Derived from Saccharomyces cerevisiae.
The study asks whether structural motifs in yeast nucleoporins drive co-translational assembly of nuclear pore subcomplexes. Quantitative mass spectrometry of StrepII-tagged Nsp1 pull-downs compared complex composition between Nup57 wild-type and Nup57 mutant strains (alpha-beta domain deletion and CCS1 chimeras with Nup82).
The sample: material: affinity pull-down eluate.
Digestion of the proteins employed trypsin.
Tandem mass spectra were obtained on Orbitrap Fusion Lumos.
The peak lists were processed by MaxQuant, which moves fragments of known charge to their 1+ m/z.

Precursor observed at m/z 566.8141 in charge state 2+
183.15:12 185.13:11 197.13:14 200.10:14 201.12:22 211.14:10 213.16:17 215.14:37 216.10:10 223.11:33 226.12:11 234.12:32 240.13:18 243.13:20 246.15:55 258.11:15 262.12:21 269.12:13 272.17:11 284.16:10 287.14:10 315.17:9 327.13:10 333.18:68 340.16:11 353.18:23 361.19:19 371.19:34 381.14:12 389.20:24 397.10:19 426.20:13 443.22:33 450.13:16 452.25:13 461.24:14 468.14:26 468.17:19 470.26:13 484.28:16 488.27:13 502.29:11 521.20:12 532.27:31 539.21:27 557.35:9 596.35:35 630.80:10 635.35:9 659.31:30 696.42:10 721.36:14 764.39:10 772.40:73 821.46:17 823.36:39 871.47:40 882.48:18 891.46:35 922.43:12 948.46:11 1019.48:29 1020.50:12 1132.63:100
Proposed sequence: ISSTIVAQSAK(fo)
Reliability: 85%
Could also be: ISSTIVAQS(fo)AK [5%]
These differ only in where the modification sits.
Modifications: formylation on K11; Theoretical neutral mass: 1131.6136 Da; Residues the ladder does not order: I1-S2, S3-T4, A10-K11
What each peak is, assuming the first:
183.15 12 ?
185.13 11 ?
197.13 14 ?
200.10 14 ?
201.12 22 b2
211.14 10 ?
213.16 17 ?
215.14 37 ?
216.10 10 ?
223.11 33 ?
226.12 11 ?
234.12 32 ?
240.13 18 ?
243.13 20 ?
246.15 55 y2
258.11 15 ?
262.12 21 ?
269.12 13 int(AQS-H2O)
272.17 11 ?
284.16 10 ?
287.14 10 int(AQS)
315.17 9 y3-H2O
327.13 10 ?
333.18 68 y3
340.16 11 ?
353.18 23 ?
361.19 19 ?
371.19 34 b4-H2O
381.14 12 ?
389.20 24 b4
397.10 19 ?
426.20 13 ?
443.22 33 y4-H2O
450.13 16 ?
452.25 13 ?
461.24 14 y4
468.14 26 ?
468.17 19 ?
470.26 13 ?
484.28 16 b5-H2O
488.27 13 ?
502.29 11 b5
521.20 12 ?
532.27 31 y5
539.21 27 ?
557.35 9 ?
596.35 35 ?
630.80 10 ?
635.35 9 ?
659.31 30 ?
696.42 10 ?
721.36 14 ?
764.39 10 ?
772.40 73 ?
821.46 17 ?
823.36 39 ?
871.47 40 ?
882.48 18 ?
891.46 35 ?
922.43 12 ?
948.46 11 ?
1019.48 29 ?
1020.50 12 ?
1132.63 100 p